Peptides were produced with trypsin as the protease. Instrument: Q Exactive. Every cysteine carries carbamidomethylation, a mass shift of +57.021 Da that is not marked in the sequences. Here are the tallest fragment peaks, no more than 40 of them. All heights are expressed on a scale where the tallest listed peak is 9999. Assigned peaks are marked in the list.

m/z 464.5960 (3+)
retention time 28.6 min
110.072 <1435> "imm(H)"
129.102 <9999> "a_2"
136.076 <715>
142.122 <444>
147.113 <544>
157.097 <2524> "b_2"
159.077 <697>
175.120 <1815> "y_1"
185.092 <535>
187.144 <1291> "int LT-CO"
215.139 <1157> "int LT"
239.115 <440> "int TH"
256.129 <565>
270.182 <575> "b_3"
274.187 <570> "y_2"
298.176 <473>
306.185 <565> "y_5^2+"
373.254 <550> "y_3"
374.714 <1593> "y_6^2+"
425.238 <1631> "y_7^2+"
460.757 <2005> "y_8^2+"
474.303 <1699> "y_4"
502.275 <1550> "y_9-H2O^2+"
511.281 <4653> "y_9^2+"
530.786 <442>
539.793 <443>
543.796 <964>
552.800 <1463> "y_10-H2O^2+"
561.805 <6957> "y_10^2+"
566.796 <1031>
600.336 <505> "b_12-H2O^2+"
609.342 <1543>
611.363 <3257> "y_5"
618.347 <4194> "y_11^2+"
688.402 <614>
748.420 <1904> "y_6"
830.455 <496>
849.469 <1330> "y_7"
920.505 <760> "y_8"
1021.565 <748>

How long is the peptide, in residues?
The peptide has 13 residues.

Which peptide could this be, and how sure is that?
- GVLTTATHHTVVR 99%

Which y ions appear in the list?
y1, y2, y3, y4, y5, y6, y7, y8, y9, y10 and y11.

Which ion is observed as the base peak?
Peak at m/z 129.102, assigned a_2: the first 2 residues (GV), charge 1+, minus CO.